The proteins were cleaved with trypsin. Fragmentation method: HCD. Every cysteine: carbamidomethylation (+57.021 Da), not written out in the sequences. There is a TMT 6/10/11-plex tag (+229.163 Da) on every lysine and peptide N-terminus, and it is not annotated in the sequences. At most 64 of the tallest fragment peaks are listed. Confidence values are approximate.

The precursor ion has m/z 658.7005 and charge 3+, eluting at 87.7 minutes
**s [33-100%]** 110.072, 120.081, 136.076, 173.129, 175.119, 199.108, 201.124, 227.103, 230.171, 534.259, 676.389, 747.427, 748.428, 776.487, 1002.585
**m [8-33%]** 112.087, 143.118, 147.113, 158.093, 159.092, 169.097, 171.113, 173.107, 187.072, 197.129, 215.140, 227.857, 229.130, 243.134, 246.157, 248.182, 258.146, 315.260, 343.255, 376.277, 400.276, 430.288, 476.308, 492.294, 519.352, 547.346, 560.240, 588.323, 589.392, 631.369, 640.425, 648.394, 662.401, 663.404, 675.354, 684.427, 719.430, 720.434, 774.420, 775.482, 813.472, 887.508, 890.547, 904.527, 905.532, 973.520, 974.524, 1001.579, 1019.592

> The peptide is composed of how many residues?
Residue count: 16.

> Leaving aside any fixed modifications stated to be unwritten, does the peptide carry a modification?
No modification to report.

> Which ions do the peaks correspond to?
175.119  y1 +R
246.157  y2 +A
492.294  y4 +VF
662.401  y6 +GI
775.482  y7 +L
904.527  y8 +E
1001.579  y9 +P
343.255  b1 +L
400.276  b2 +G
547.346  b3 +F
676.389  b4 +E
747.427  b5 +A
973.520  b7 +PE
158.093  y1-NH3
229.130  y2-NH3
887.508  y8-NH3
315.260  a1
519.352  a3
648.394  a4
719.430  a5
112.087  imm(R-NH3)
120.081  imm(F)
230.171  whole tag
905.532  y8 iso1
974.524  b7 iso1

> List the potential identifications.
LGFEAPEPELGIVFAR
Certainty: almost certain, 99%
Other candidates: none

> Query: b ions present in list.
b1, b2, b3, b4, b5 and b7.